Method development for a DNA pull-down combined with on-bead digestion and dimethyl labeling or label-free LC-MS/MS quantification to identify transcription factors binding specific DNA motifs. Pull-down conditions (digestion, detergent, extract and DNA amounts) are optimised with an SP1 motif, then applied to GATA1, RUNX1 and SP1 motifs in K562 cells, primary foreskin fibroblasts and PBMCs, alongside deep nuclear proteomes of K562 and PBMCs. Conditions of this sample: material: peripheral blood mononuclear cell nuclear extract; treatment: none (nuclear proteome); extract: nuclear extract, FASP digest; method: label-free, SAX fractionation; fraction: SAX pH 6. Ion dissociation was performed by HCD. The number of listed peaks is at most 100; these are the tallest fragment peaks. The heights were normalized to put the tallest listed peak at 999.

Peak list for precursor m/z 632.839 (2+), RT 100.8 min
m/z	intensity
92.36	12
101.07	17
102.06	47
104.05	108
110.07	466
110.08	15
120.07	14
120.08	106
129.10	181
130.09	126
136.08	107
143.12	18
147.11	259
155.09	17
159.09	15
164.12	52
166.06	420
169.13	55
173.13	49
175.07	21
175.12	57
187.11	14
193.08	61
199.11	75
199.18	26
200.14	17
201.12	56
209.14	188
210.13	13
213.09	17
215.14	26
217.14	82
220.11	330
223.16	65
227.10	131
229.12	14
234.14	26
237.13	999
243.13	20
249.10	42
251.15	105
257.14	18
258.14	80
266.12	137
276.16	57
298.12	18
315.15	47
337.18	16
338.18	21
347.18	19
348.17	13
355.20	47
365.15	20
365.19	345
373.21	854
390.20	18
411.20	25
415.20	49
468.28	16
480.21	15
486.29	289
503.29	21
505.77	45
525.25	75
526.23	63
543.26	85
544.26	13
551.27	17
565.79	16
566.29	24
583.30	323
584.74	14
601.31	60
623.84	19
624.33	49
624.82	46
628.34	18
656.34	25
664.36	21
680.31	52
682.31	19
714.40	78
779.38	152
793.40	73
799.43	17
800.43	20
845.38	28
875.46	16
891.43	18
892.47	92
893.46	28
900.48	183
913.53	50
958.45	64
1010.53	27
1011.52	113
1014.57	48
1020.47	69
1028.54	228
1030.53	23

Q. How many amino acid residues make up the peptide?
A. 10 residues in total.

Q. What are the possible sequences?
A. VHQWLDIPEK
ID confidence: secure, 99%

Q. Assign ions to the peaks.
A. 101.07 = immonium Q | 102.06 = immonium E | 110.07 = immonium H | 129.10 = y1-H2O+ | 130.09 = y1-NH3+ | 147.11 = y1+ | 159.09 = immonium W | 199.11 = internal PE-CO | 201.12 = internal LD-CO | 209.14 = a2+ | 227.10 = internal PE | 229.12 = internal LD | 237.13 = b2+ | 258.14 = y2-H2O+ | 266.12 = internal HQ | 276.16 = y2+ | 315.15 = internal QW | 347.18 = b3-H2O+ | 348.17 = b3-NH3+ | 355.20 = y3-H2O+ | 365.19 = b3+ | 373.21 = y3+ | 415.20 = internal WLD | 468.28 = y4-H2O+ | 486.29 = y4+ | 505.77 = y8-H2O++ | 551.27 = b4+ | 583.30 = y9++ | 624.33 = p-NH3++ | 664.36 = b5+ | 714.40 = y6+ | 779.38 = b6+ | 892.47 = b7+ | 900.48 = y7+ | 1010.53 = y8-H2O+ | 1011.52 = y8-NH3+ | 1028.54 = y8+

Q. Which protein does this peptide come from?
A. Selenide, water dikinase 1 (SEPHS1, P49903), residues 211 to 220.

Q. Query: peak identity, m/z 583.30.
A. At m/z 583.30 the ion is y9++, which denotes the last 9 residues (HQWLDIPEK), charge 2+.

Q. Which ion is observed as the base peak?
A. At m/z 237.13 the ion is b2+, which denotes the first 2 residues (VH), charge 1+.

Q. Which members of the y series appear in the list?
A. y1, y2, y3, y4, y6, y7, y8 and y9.